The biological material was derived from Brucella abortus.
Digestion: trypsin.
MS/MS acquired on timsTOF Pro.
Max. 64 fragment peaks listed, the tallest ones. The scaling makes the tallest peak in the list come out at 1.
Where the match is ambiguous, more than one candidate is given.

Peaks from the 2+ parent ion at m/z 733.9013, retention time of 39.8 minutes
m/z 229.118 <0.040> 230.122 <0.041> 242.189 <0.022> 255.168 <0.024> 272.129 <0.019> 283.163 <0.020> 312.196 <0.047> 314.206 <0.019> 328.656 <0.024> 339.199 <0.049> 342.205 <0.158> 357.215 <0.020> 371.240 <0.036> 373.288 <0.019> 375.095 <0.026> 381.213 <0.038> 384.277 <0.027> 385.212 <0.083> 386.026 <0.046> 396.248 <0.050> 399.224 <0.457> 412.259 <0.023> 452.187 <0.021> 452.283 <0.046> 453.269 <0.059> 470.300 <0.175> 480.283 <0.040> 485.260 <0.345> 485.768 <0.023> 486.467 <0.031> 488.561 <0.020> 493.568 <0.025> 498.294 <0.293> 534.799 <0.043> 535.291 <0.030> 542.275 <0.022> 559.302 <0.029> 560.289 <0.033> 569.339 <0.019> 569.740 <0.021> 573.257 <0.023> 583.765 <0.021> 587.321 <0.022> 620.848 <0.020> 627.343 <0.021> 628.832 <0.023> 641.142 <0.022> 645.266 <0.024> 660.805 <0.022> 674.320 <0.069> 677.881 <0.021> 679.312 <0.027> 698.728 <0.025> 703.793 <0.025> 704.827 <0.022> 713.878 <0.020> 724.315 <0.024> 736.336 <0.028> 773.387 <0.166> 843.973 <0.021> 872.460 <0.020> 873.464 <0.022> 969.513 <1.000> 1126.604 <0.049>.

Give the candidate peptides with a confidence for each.
DLLGVPVVDGNAAAR
Posterior probability: 0.99

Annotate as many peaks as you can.
y6 (559.302), y7 (674.320), y8 (773.387), y9 (872.460), y10 (969.513), y10++ (485.260), y11++ (534.799), b2 (229.118), b3 (342.205), b4 (399.224), b5 (498.294), y6-NH3 (542.275), y7-H2O++ (328.656), b4-H2O (381.213), b5-H2O (480.283), a3 (314.206), a5 (470.300), y9 iso1 (873.464)

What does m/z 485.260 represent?
The peak at m/z 485.260 is y10++: the last 10 residues (PVVDGNAAAR), charge 2+.

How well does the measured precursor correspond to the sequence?
The m/z calculates to 733.9017, so the error is -0.6 ppm.

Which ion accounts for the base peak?
The identity of the m/z 969.513 peak is y10: the last 10 residues (PVVDGNAAAR), charge 1+.